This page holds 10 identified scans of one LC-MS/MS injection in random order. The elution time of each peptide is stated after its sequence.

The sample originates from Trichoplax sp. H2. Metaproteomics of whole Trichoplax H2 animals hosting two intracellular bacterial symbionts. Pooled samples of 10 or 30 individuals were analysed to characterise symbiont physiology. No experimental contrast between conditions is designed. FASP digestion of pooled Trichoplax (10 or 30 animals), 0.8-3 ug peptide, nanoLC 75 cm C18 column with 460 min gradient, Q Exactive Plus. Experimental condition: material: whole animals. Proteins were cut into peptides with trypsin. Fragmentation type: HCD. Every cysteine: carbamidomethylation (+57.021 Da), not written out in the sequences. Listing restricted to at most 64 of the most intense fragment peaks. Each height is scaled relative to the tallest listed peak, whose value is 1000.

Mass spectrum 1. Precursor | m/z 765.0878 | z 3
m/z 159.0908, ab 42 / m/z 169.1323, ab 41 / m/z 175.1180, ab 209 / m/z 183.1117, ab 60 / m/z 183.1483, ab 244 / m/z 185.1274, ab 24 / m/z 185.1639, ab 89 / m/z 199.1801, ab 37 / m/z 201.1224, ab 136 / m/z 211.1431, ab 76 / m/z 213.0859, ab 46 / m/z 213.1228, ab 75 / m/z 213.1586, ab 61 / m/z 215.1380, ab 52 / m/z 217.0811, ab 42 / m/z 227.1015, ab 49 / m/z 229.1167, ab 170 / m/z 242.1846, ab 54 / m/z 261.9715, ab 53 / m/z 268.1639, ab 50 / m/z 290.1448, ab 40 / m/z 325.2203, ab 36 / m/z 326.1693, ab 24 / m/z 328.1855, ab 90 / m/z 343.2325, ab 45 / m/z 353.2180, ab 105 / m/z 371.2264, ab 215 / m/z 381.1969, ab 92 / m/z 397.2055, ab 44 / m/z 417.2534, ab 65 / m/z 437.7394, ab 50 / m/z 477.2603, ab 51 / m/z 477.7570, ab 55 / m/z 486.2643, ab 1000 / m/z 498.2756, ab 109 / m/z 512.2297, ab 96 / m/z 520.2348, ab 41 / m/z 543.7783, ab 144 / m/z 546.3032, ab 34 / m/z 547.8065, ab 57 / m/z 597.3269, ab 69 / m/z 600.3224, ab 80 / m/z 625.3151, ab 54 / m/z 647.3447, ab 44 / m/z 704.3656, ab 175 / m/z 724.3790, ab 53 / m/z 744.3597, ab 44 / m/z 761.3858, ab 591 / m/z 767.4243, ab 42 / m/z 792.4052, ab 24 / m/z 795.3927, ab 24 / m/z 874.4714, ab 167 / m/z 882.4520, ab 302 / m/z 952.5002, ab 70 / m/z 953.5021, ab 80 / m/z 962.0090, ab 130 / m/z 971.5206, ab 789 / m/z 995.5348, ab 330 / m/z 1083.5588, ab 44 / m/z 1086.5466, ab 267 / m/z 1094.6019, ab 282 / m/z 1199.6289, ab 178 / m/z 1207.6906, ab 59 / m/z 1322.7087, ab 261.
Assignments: 175.1180 = y1 +R; 417.2534 = y3 +NK; 647.3447 = y5 +TE; 704.3656 = y6 +G; 761.3858 = y7 +G; 381.1969 = y7(2+); 874.4714 = y8 +L; 437.7394 = y8(2+); 971.5206 = y9 +P; 486.2643 = y9(2+); 1086.5466 = y10 +D; 543.7783 = y10(2+); 1199.6289 = y11 +L; 600.3224 = y11(2+); 962.0090 = y18(2+); 242.1846 = b2 +KL; 371.2264 = b3 +E; 597.3269 = b5 +PE; 767.4243 = b7 +GI; 882.4520 = b8 +D; 995.5348 = b9 +L; 498.2756 = b9(2+); 1094.6019 = b10 +V; 547.8065 = b10(2+); 1207.6906 = b11 +L; 1322.7087 = b12 +D; 744.3597 = y7-NH3; 953.5021 = y9-H2O; 477.2603 = y9-H2O(2+); 353.2180 = b3-H2O; 343.2325 = a3; 183.1483 = internal-PL-CO; 185.1639 = internal-LV-CO; 201.1224 = internal-ID-CO; 211.1431 = internal-PL; 213.0859 = internal-DP; 213.1586 = internal-LV; 227.1015 = internal-EP; 229.1167 = internal-ID; 268.1639 = internal-PLG; 326.1693 = internal-LDP; 328.1855 = internal-DLV; 397.2055 = internal-PEGI; 512.2297 = internal-PEGID; 625.3151 = internal-PEGIDL
Interpretation: KLEPEGIDLVLDPLGGTENKR (99%)
Recorded at 404.7 min

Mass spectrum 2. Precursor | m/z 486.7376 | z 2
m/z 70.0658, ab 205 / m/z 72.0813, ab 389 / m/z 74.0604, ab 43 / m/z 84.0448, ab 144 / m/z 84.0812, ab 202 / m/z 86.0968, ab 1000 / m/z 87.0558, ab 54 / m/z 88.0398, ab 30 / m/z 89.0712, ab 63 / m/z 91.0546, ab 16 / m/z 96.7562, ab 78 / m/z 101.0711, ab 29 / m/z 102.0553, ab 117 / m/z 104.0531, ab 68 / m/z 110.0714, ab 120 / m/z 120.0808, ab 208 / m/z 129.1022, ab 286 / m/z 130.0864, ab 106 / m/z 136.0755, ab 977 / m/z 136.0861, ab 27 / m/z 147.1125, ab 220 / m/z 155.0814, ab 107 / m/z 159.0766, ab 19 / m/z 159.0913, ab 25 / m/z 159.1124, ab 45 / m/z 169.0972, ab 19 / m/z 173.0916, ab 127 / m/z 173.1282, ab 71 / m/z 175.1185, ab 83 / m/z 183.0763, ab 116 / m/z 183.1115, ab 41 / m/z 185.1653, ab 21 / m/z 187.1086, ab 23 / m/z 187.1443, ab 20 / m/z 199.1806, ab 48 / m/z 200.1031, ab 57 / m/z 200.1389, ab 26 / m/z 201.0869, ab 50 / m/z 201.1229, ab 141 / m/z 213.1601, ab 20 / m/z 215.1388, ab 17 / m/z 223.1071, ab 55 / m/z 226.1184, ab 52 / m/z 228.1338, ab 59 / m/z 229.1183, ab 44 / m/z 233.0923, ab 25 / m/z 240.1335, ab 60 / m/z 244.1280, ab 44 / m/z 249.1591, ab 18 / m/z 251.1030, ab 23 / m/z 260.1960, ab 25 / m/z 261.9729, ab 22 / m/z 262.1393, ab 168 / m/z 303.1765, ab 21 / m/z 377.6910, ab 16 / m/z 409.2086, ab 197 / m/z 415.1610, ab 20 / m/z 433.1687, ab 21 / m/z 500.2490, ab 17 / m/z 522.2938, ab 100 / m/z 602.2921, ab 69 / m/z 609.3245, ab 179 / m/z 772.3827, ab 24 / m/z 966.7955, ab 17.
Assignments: 147.1125 = y1 +K; 262.1393 = y2 +D; 409.2086 = y3 +F; 522.2938 = y4 +L; 609.3245 = y5 +S; 772.3827 = y6 +Y; 201.0869 = b2 +EA; 129.1022 = y1-H2O; 130.0864 = y1-NH3; 244.1280 = y2-H2O; 377.6910 = y6-H2O(2+); 183.0763 = b2-H2O; 433.1687 = b4-H2O; 102.0553 = a1; 173.0916 = a2; 173.1282 = internal-SL-CO; 183.1115 = internal-SL-H2O; 201.1229 = internal-SL; 223.1071 = internal-YS-CO; 233.0923 = internal-YS-H2O; 251.1030 = internal-YS; 84.0448 = E-H2O immonium; 84.0812 = K-NH3 immonium; 86.0968 = L/I immonium; 88.0398 = D immonium; 120.0808 = F immonium; 136.0755 = Y immonium
Interpretation: EAYSLFDK (99%)
Recorded at 139.0 min

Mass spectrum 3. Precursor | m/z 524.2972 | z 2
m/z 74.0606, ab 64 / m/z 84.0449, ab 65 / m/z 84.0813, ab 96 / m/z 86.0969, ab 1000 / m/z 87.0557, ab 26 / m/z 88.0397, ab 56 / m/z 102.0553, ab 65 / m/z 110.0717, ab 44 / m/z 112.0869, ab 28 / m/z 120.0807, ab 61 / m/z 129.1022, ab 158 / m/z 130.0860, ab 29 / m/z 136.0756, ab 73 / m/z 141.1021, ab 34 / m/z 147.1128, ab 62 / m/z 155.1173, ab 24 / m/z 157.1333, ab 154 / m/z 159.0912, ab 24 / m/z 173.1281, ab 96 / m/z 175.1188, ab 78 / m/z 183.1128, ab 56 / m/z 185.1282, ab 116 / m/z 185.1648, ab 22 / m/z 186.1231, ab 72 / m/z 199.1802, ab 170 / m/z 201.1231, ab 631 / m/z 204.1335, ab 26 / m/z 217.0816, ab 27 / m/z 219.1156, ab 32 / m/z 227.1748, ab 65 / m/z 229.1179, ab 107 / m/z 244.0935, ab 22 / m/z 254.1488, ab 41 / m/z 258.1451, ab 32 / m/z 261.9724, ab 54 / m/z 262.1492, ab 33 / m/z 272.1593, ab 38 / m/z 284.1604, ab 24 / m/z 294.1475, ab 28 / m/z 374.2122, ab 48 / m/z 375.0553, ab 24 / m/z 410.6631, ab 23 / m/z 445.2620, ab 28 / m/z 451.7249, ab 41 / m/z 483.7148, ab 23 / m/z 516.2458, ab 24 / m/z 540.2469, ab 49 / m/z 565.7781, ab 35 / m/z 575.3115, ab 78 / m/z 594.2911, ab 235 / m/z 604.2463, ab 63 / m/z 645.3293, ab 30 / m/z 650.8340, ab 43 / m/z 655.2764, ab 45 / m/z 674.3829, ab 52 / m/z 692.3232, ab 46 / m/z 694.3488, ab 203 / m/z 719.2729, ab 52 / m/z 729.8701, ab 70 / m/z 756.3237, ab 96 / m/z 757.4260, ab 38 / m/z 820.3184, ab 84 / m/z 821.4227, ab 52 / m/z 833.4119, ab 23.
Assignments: 147.1128 = y1 +K; 204.1335 = y2 +G; 575.3115 = y7; 674.3829 = y8 +V; 821.4227 = y9 +M(+15.99); 227.1748 = b2 +II; 374.2122 = b3 +M(+15.99); 129.1022 = y1-H2O; 130.0860 = y1-NH3; 186.1231 = y2-H2O; 199.1802 = a2; 258.1451 = internal-VGT; 74.0606 = T immonium; 84.0813 = K-NH3 immonium; 86.0969 = L/I immonium
Interpretation: IIM(+15.99)VGTGGVGK (99%)
Recorded at 103.3 min

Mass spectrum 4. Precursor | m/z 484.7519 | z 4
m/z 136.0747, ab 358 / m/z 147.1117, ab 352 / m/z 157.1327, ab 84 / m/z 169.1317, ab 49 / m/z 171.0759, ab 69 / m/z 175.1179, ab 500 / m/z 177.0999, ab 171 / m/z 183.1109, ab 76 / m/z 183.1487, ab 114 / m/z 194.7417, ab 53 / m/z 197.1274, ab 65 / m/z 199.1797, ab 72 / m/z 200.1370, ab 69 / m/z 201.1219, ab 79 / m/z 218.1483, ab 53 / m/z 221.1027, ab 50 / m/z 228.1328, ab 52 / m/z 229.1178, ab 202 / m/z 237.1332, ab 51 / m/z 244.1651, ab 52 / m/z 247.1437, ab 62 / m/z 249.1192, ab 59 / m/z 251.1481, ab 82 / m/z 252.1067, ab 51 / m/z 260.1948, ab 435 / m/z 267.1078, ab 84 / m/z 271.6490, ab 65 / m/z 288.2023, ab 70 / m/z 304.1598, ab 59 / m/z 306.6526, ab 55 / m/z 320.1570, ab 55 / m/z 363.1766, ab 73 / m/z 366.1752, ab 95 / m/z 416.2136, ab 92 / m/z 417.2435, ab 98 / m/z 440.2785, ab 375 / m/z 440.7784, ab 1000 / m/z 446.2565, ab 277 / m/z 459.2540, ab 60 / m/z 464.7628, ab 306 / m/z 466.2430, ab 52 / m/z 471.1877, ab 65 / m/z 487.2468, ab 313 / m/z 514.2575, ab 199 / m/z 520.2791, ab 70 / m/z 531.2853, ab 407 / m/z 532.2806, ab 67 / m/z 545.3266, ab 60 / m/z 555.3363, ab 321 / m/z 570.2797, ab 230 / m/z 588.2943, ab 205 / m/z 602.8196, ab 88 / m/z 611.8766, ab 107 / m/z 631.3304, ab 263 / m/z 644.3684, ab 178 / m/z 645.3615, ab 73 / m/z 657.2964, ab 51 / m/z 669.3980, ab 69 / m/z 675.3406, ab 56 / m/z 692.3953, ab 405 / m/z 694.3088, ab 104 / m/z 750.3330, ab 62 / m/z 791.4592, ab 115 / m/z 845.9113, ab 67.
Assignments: 147.1117 = y1 +K; 260.1948 = y2 +L; 446.2565 = y4 +GE; 545.3266 = y5 +V; 692.3953 = y6 +F; 791.4592 = y7 +V; 464.7628 = y8(2+) +H; 602.8196 = y10(2+) +FE; 631.3304 = y11(2+) +G; 570.2797 = y16(3+); 487.2468 = b5; 588.2943 = b6 +T; 520.2791 = y9-H2O(2+); 845.9113 = y16-H2O(2+); 459.2540 = a5; 366.1752 = internal-EHV
Interpretation: KVSGDTSGFEHVFVGELK (99%)
Recorded at 391.5 min

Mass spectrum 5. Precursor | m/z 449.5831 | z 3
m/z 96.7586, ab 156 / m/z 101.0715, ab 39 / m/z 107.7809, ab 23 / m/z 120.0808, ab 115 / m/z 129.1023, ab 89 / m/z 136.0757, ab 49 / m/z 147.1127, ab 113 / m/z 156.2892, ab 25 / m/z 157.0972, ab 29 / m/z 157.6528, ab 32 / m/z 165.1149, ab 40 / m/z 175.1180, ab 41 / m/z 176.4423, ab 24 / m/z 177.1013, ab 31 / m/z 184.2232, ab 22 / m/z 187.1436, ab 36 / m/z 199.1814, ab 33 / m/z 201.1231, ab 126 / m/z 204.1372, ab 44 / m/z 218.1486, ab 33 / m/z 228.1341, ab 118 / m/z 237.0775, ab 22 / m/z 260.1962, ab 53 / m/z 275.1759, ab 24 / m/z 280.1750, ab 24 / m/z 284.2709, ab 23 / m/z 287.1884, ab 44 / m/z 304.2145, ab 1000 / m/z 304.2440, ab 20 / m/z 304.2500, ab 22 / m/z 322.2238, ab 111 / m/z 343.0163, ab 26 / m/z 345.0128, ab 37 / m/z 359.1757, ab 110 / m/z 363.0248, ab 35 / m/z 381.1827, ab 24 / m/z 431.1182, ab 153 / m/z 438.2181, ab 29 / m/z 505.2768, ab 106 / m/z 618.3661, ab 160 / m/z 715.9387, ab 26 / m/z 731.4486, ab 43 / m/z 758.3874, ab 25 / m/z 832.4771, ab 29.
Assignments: 147.1127 = y1 +K; 260.1962 = y2 +L; 505.2768 = y4 +NM; 618.3661 = y5 +L; 731.4486 = y6 +L; 157.0972 = b2 +VG; 228.1341 = b3 +A; 129.1023 = a2; 359.1757 = internal-LNM
Interpretation: VGASEATLLNMLK (99%)
Recorded at 254.2 min

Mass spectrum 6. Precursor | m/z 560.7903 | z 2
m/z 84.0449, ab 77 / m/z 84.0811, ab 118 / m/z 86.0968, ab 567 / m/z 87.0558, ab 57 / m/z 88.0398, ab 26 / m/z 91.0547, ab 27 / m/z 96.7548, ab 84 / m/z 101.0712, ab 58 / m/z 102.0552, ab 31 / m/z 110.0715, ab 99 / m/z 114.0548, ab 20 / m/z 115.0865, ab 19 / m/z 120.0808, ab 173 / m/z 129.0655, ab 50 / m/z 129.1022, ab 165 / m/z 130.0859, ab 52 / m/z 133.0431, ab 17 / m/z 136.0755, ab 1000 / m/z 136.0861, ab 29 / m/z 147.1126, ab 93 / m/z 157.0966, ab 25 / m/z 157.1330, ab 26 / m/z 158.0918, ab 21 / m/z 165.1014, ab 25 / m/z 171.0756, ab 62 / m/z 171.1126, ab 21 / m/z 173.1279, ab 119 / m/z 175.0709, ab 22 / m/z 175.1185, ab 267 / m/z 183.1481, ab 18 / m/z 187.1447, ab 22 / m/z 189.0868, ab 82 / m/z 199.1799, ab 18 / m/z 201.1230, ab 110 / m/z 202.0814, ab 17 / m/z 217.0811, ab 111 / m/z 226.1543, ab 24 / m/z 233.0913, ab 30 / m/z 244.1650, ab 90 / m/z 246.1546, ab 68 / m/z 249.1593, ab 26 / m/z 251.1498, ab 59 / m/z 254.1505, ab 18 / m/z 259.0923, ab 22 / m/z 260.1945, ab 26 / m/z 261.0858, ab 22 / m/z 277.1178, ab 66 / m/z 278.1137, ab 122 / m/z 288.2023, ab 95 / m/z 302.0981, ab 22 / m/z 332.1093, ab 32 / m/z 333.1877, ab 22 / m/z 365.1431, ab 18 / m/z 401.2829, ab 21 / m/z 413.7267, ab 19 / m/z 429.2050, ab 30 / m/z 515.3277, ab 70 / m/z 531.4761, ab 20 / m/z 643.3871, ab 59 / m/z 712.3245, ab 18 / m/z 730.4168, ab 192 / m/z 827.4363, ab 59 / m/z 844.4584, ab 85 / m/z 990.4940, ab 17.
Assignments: 175.1185 = y1 +R; 288.2023 = y2 +I; 401.2829 = y3 +L; 515.3277 = y4 +N; 643.3871 = y5 +Q; 730.4168 = y6 +S; 844.4584 = y7 +N; 114.0548 = b1 +(+42.01)-A; 277.1178 = b2 +Y; 158.0918 = y1-NH3; 827.4363 = y7-NH3; 413.7267 = y7-H2O(2+); 990.4940 = y8-NH3; 202.0814 = internal-NS; 278.1137 = internal-YN; 365.1431 = internal-YNS; 84.0449 = Q-NH3 immonium; 86.0968 = L/I immonium; 87.0558 = N immonium; 101.0712 = Q immonium; 136.0755 = Y immonium
Interpretation: (+42.01)-AYNSQNLIR (99%)
Recorded at 166.1 min

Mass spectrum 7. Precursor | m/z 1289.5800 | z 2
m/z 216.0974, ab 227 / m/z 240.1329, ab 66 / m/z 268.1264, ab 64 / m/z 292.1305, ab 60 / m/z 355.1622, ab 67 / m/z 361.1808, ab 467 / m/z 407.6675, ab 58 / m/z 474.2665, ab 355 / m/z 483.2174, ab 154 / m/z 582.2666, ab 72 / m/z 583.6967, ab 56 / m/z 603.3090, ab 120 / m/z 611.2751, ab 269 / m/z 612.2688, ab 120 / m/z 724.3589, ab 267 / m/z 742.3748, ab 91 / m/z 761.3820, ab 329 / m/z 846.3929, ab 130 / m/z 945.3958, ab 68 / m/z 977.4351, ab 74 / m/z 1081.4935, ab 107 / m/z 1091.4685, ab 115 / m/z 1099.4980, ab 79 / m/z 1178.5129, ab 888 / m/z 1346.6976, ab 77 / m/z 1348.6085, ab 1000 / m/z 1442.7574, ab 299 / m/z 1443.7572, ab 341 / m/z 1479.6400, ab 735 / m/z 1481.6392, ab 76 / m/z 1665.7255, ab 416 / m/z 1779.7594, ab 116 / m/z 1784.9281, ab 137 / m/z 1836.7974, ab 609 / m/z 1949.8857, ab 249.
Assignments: 361.1808 = y3 +GER; 474.2665 = y4 +L; 603.3090 = y5 +E; 846.3929 = y7 +EN; 977.4351 = y8 +M; 1091.4685 = y9 +N; 1178.5129 = y10 +S; 1348.6085 = y12 +GI; 1479.6400 = y13 +M; 1665.7255 = y14 +W; 1779.7594 = y15 +N; 1836.7974 = y16 +G; 1949.8857 = y17 +L; 742.3748 = b7; 1099.4980 = b10 +GNW; 268.1264 = b3-H2O; 355.1622 = b4-H2O; 483.2174 = b5-H2O; 611.2751 = b6-H2O; 612.2688 = b6-NH3; 724.3589 = b7-H2O; 1081.4935 = b10-H2O; 216.0974 = internal-SQ
Interpretation: EGVSQQLGNWMGISNMENELGER (90%)
Recorded at 391.0 min

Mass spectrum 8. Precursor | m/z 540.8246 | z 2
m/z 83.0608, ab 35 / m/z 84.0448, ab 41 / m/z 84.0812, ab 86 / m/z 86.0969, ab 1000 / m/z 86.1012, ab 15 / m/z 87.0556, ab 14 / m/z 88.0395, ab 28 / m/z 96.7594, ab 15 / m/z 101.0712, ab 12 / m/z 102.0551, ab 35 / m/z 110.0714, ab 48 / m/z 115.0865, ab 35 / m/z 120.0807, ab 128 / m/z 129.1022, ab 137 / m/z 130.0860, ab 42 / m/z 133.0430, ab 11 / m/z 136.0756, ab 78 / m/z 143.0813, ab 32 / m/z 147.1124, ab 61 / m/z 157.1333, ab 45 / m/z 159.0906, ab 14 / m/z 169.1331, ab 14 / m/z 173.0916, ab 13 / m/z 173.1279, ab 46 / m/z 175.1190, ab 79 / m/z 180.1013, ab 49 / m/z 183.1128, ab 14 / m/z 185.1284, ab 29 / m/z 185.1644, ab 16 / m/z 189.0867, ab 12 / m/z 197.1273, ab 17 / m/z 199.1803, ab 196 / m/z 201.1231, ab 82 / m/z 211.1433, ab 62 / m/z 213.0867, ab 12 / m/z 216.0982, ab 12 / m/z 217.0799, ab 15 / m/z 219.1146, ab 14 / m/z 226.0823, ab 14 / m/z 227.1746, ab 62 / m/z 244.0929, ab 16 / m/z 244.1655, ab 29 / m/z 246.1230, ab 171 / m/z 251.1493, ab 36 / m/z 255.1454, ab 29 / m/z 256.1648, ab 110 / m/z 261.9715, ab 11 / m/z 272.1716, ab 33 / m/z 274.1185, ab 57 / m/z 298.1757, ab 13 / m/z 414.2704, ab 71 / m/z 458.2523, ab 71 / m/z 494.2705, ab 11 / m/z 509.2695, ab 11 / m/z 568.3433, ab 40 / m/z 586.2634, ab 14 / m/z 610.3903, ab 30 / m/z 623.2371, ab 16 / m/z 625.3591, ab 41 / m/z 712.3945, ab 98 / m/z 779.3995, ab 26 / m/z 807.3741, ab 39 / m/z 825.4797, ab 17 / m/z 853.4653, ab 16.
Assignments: 147.1124 = y1 +K; 568.3433 = y6; 625.3591 = y7 +G; 712.3945 = y8 +S; 825.4797 = y9 +L; 143.0813 = b2 +AA; 256.1648 = b3 +L; 129.1022 = y1-H2O; 130.0860 = y1-NH3; 115.0865 = a2; 157.1333 = internal-AL-CO; 173.1279 = internal-LS-CO; 183.1128 = internal-LS-H2O; 185.1284 = internal-AL; 199.1803 = internal-LL-CO; 201.1231 = internal-LS; 227.1746 = internal-LL; 84.0812 = K-NH3 immonium; 86.0969 = L/I immonium
Interpretation: AALLSGPPGIGK (98%)
Recorded at 163.3 min

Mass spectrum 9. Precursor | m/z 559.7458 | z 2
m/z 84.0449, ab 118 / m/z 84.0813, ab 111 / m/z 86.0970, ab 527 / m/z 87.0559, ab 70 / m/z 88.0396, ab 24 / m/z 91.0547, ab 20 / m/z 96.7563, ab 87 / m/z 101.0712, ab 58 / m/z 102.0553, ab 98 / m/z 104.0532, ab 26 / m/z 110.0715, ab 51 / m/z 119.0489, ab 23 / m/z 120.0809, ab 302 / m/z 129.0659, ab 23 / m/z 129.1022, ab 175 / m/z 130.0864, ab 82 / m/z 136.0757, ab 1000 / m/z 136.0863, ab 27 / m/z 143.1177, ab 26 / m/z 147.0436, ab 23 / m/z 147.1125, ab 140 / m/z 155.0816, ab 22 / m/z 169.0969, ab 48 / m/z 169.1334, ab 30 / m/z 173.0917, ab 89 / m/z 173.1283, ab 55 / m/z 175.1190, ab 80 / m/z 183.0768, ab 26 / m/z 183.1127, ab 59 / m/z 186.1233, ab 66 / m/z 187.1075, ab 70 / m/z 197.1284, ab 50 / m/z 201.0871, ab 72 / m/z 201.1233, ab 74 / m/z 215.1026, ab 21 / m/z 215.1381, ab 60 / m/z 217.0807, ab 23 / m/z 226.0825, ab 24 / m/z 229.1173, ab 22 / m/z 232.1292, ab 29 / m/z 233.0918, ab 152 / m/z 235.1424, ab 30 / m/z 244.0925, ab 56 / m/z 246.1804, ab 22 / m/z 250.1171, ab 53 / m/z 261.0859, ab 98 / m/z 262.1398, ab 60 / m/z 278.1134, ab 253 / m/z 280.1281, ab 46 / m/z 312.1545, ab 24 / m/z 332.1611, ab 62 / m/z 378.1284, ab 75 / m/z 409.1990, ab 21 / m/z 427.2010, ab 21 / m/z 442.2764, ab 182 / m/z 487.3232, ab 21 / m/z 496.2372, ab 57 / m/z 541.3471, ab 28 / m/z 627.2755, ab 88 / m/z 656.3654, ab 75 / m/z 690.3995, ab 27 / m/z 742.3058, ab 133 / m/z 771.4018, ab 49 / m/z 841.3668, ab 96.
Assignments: 147.1125 = y1 +K; 262.1398 = y2 +D; 496.2372 = y4 +SF; 627.2755 = y5 +M; 742.3058 = y6 +D; 841.3668 = y7 +V; 278.1134 = b2 +YN; 129.1022 = y1-H2O; 130.0864 = y1-NH3; 261.0859 = b2-NH3; 250.1171 = a2; 187.1075 = internal-VD-CO; 215.1026 = internal-VD; 84.0813 = K-NH3 immonium; 87.0559 = N immonium; 88.0396 = D immonium; 104.0532 = M immonium; 120.0809 = F immonium; 136.0757 = Y immonium
Interpretation: YNVDMSFDK (99%)
Recorded at 146.9 min

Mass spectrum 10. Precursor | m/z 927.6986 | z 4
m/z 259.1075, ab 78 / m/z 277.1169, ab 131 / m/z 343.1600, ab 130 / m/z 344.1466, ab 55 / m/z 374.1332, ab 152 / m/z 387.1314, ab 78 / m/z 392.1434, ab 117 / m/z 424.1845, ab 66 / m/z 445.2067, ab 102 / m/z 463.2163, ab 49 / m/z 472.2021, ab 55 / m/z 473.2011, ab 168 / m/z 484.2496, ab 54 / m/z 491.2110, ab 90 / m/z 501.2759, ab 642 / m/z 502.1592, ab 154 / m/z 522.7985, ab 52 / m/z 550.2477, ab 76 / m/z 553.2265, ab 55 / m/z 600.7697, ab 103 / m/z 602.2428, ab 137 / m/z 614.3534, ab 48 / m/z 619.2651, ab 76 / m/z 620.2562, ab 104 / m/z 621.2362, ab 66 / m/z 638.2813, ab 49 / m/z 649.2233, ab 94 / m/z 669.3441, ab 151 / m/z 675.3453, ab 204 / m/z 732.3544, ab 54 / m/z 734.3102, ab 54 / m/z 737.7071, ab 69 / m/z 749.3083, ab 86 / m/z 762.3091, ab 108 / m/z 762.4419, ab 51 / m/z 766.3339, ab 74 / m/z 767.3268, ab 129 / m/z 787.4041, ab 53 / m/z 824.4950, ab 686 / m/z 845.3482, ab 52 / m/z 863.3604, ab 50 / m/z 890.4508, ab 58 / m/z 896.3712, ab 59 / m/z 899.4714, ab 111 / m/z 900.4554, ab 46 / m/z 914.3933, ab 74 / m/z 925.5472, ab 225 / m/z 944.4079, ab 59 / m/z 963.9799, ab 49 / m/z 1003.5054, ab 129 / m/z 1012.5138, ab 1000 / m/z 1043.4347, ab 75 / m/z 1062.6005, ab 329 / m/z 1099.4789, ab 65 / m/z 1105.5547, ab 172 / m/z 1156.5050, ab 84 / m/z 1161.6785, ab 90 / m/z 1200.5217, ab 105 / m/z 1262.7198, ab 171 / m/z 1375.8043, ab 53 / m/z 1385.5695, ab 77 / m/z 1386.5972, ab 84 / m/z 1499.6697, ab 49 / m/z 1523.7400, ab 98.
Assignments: 501.2759 = y4; 614.3534 = y5 +I; 824.4950 = y7 +PL; 925.5472 = y8 +T; 1062.6005 = y9 +H; 1161.6785 = y10 +V; 1262.7198 = y11 +T; 1375.8043 = y12 +I; 899.4714 = y15(2+) +CDF; 963.9799 = y16(2+) +E; 1012.5138 = y17(2+) +P; 675.3453 = y17(3+); 1105.5547 = y18(2+) +W; 277.1169 = b2 +EF; 392.1434 = b3 +D; 491.2110 = b4 +V; 620.2562 = b5 +E; 767.3268 = b6 +F; 914.3933 = b7 +F; 1043.4347 = b8 +E; 1156.5050 = b9 +L; 1385.5695 = b11 +ND; 484.2496 = y4-NH3; 522.7985 = y9-H2O(2+); 890.4508 = y15-H2O(2+); 1003.5054 = y17-H2O(2+); 259.1075 = b2-H2O; 374.1332 = b3-H2O; 473.2011 = b4-H2O; 602.2428 = b5-H2O; 749.3083 = b6-H2O; 896.3712 = b7-H2O; 463.2163 = a4; 343.1600 = internal-LND; 344.1466 = internal-DVE; 387.1314 = internal-PEC; 424.1845 = internal-EFF; 472.2021 = internal-ELND; 502.1592 = internal-PECD; 553.2265 = internal-EFFE; 649.2233 = internal-PECDF; 762.3091 = internal-PECDFI
Interpretation: EFDVEFFELNDLWPECDFITVHTPLIPQTR (99%)
Recorded at 422.5 min